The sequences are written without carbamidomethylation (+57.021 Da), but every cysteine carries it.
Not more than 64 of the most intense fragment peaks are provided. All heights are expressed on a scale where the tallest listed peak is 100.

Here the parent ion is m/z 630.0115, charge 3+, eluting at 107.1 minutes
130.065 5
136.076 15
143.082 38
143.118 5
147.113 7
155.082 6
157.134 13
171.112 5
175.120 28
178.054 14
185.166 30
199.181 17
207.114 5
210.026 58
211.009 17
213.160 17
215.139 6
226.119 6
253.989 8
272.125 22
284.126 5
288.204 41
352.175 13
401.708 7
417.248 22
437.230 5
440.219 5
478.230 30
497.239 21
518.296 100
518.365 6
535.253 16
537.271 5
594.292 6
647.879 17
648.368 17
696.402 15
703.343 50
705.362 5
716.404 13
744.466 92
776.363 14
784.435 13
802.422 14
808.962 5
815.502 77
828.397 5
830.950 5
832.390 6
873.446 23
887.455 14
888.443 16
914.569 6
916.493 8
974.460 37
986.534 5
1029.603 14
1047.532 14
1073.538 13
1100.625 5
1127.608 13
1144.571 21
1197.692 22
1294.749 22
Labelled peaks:
518.296 → y4
744.466 → y6
815.502 → y7
288.204 → y2
143.082 → b2
974.460 → b11
478.230 → internal PPPAD
175.120 → y1
272.125 → b3
1294.749 → y12
1197.692 → y11
417.248 → y3
497.239 → b6
1144.571 → b13
647.879 → y12^2
696.402 → y13^2
1029.603 → y9
1073.538 → b12
716.404 → y14-NH3^2
215.139 → internal LT
914.569 → y8
594.292 → b7
226.119 → internal PAG
155.082 → internal GP
808.962 → y16^2
143.118 → internal VA-CO
284.126 → internal PAD
440.219 → b5
171.112 → internal VA
What it could be: {"AAEPAGPPPADVALLTEIR": "99%"}
Chemical formula: C84H138N22O27 | Error: +1.3 ppm | Share of listed intensity explained: 59% | Measured neutral mass: 1887.013 Da | Order not shown by the fragments: P4-A5, P9-A10

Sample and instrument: Digested with trypsin. Instrument: Q Exactive.